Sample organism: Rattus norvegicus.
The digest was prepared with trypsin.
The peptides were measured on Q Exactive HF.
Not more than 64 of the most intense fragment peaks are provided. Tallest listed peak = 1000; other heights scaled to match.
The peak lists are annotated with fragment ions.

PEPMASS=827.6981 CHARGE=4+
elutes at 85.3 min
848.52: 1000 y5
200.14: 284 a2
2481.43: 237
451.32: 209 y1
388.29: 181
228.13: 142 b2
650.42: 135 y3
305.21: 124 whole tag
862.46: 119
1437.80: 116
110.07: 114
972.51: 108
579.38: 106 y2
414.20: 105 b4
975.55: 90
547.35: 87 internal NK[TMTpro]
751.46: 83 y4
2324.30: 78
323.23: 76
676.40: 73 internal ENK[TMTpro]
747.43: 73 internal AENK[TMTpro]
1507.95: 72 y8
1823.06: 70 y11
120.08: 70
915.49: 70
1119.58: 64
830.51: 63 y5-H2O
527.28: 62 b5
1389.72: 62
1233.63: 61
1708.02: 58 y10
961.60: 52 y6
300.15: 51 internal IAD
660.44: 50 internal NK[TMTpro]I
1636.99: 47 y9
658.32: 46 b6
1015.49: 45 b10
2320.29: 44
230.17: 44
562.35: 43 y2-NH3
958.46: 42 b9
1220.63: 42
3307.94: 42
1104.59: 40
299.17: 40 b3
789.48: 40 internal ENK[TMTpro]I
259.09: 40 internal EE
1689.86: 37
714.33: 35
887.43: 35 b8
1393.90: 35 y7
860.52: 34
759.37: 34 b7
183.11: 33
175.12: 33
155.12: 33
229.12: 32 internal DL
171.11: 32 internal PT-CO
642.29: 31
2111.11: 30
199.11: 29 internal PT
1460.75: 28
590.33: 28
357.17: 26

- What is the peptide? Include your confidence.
  NIADLMTQAGVEELDAENK[TMTpro]IPTAQK[TMTpro] (confidence 99%)